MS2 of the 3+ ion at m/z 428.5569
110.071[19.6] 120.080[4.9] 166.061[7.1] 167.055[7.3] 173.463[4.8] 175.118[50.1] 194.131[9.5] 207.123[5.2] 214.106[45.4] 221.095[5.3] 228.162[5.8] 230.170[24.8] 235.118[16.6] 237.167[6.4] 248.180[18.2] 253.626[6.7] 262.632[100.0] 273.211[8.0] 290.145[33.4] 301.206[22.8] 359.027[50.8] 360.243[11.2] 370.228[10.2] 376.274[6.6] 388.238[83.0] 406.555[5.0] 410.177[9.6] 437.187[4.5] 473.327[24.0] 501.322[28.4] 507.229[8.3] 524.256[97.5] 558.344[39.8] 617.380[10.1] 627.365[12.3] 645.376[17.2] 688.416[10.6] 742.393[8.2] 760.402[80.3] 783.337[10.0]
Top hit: (tmt)-ASIGSDPHDR
Probability correct: 99%
Lower-ranked matches: nothing close
PTMs: a TMT 6/10/11-plex tag on the N-terminus
Chemical formula: C50[13C]4H87N16[15N]O19
Calculated monoisotopic mass: 1282.6469 Da
Precursor mass error: +1.6 ppm
Explained intensity: 84%
Backbone bonds with an ion: 9 of 9
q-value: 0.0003
Protein's organism: Chaetomium thermophilum
Annotation: imm(H) at 110.071, y1 at 175.118, int. PH-CO at 207.123, y3 2+ at 214.106, whole tag at 230.170, int. PH at 235.118, y4-H2O 2+ at 253.626, y4 2+ at 262.632, a1 at 273.211, y2 at 290.145, b1 at 301.206, a2 at 360.243, b2-H2O at 370.228, b2 at 388.238, y3-NH3 at 410.177, a3 at 473.327, b3 at 501.322, y4-NH3 at 507.229, y4 at 524.256, b4 at 558.344, a5 at 617.380, b5-H2O at 627.365, b5 at 645.376, b6-H2O at 742.393, b6 at 760.402, y7 at 783.337

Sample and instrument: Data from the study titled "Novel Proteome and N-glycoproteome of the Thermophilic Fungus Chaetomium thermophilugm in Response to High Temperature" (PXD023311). The sample derives from Thermochaetoides thermophila. Recorded for this sample: strain: CGMCC 3.17990; material: mycelium; medium: CCM medium; time: 3 days growth; temperature: 30, 50 and 55 °C mixed in one TMT set; fraction: 4. Protease for the digest: trypsin. The mass spectrometer used was Q Exactive Plus, with HCD as the fragmentation method.